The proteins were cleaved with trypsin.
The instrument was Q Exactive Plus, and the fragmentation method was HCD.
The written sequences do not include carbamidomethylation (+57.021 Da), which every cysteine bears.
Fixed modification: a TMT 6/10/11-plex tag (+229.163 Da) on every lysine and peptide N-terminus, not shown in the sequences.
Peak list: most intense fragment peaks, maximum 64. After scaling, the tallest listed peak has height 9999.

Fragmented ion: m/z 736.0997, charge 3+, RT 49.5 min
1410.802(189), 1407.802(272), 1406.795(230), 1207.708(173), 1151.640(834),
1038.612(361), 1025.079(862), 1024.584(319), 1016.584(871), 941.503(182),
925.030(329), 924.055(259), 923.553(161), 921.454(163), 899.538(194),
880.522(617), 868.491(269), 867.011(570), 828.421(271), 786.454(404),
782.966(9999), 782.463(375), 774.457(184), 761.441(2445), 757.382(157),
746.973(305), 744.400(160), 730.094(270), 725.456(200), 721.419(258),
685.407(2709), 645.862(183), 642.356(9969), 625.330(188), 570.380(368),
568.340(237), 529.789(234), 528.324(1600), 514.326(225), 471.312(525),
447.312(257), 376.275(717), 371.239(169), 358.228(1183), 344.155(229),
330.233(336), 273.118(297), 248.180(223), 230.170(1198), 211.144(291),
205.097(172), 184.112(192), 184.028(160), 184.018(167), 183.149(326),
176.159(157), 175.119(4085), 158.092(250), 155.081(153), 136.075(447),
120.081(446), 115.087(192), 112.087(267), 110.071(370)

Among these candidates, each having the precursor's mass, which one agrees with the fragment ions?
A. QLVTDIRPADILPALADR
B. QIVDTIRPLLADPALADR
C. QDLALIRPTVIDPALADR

Answer: B
Matches (b and y ions) = 15 for A, 21 for B and 10 for C.

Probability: 0.99
Assignments:
R-NH3 immonium	112.087
y1-NH3	158.092
y1	175.119
internal PL-CO	183.149
internal PL	211.144
whole tag	230.170
y2-NH3	273.118
a1	330.233
y3-NH3	344.155
b1	358.228
internal TIR	371.239
b2	471.312
b7(2+)	528.324
b8-NH3(2+)	568.340
b3	570.380
y6-NH3	625.330
y6	642.356
y12-NH3(2+)	645.862
b4	685.407
b11(2+)	725.456
parent-H2O(3+)	730.094
y7	757.382
y14(2+)	761.441
b12-NH3(2+)	774.457
b12(2+)	782.966
b5	786.454
y8	828.421
b14(2+)	867.011
y16(2+)	868.491
b6	899.538
b15(2+)	923.553
b15(2+) M+1	924.055
y17(2+)	925.030
y9	941.503
b17(2+)	1016.584
b7-NH3	1038.612
y11	1151.640